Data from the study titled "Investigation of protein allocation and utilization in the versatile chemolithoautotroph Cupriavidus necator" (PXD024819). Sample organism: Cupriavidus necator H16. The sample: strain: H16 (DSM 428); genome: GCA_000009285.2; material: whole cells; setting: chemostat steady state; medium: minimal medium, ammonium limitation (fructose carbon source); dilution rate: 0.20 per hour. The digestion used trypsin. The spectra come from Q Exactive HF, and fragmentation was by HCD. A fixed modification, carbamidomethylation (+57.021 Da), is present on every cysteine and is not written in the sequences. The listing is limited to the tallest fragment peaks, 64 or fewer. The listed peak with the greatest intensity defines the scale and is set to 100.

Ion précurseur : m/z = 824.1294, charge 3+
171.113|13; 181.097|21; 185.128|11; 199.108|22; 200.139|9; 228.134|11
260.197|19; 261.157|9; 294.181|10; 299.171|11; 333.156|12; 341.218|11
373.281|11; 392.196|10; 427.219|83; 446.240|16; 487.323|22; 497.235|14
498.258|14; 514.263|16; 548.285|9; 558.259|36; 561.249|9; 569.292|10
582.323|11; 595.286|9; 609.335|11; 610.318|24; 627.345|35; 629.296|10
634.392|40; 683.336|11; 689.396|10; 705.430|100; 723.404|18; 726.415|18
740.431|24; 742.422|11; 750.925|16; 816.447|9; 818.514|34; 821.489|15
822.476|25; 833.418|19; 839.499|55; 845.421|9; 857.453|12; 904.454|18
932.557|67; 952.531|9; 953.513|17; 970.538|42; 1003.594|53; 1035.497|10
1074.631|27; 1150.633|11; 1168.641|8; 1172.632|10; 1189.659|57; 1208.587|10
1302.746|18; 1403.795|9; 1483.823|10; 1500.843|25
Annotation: [(260.197, "y2 +LK"), (373.281, "y3 +L"), (487.323, "y4 +N"), (634.392, "y5 +F"), (705.430, "y6 +A"), (818.514, "y7 +I"), (932.557, "y8 +N"), (1003.594, "y9 +A"), (1074.631, "y10 +A"), (1189.659, "y11 +D"), (1302.746, "y12 +L"), (1403.795, "y13 +T"), (1500.843, "y14 +P"), (750.925, "y14 2+"), (816.447, "y15 2+ +M"), (185.128, "b2 +LA"), (514.263, "b6"), (627.345, "b7 +L"), (740.431, "b8 +L"), (839.499, "b9 +V"), (970.538, "b10 +M"), (1168.641, "b12 +PT"), (1172.632, "y11-NH3"), (1483.823, "y14-NH3"), (497.235, "b6-NH3"), (609.335, "b7-H2O"), (610.318, "b7-NH3"), (723.404, "b8-NH3"), (821.489, "b9-H2O"), (822.476, "b9-NH3"), (952.531, "b10-H2O"), (953.513, "b10-NH3"), (1150.633, "b12-H2O"), (171.113, "int. PT-CO"), (181.097, "int. PT-H2O"), (199.108, "int. PT"), (200.139, "int. NL-CO"), (228.134, "int. NL"), (299.171, "int. ANL"), (333.156, "int. AFN"), (341.218, "int. NLL"), (427.219, "int. PTLD"), (446.240, "int. NIAF"), (498.258, "int. PTLDA"), (569.292, "int. PTLDAA")]
First choice: LAGSANLLVMPTLDAANIAFNLLK [very high]
Molecular formula: C112H188N28O32S; Calculated mass: 2469.3665 Da; Share of listed intensity explained: 82%; Backbone bonds with an ion: 18 of 23; Order taken from the database: L1-A2, G3-N6, L23-K24